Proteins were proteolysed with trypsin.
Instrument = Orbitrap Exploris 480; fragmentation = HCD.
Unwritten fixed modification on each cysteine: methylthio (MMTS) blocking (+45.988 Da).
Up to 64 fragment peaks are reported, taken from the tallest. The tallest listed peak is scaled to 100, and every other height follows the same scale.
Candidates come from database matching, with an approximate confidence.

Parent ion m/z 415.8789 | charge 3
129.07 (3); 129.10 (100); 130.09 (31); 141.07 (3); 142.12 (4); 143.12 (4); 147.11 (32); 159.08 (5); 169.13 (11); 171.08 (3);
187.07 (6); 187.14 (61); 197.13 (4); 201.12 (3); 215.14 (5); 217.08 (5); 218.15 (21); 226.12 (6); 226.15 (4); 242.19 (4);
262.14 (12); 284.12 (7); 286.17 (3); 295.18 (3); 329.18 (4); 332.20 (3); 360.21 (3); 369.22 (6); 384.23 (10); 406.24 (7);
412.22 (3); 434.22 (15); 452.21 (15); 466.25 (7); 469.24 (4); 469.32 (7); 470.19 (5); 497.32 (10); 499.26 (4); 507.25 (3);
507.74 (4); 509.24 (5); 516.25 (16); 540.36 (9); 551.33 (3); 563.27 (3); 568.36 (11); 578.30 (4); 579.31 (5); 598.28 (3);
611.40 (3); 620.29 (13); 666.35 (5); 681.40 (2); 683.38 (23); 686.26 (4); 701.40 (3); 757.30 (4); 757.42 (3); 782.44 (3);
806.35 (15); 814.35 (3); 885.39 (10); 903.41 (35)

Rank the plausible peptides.
TIKPGEGESEAK, good, 90%

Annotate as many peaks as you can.
y1-H2O = 129.10, y1-NH3 = 130.09, y1 = 147.11, int(GE-CO) = 159.08, int(GE) = 187.07, a2 = 187.14, b2-H2O = 197.13, y2-NH3 = 201.12, b2 = 215.14, int(ES) = 217.08, y2 = 218.15, int(KP) = 226.15, int(IK) = 242.19, int(PGE) = 284.12, y3-H2O = 329.18, int(KPGE) = 412.22, y4 = 434.22, y9++ = 452.21, int(PGEGE) = 470.19, y10-H2O++ = 507.25, y10-NH3++ = 507.74, y10++ = 516.25, y5 = 563.27, y6 = 620.29, y8 = 806.35, y9-H2O = 885.39, y9 = 903.41
Probably mixed in: RVQLADK (2+), giving y2 = 262.14, b3 = 384.23, b4 = 497.32, b5 = 568.36, b6 = 683.38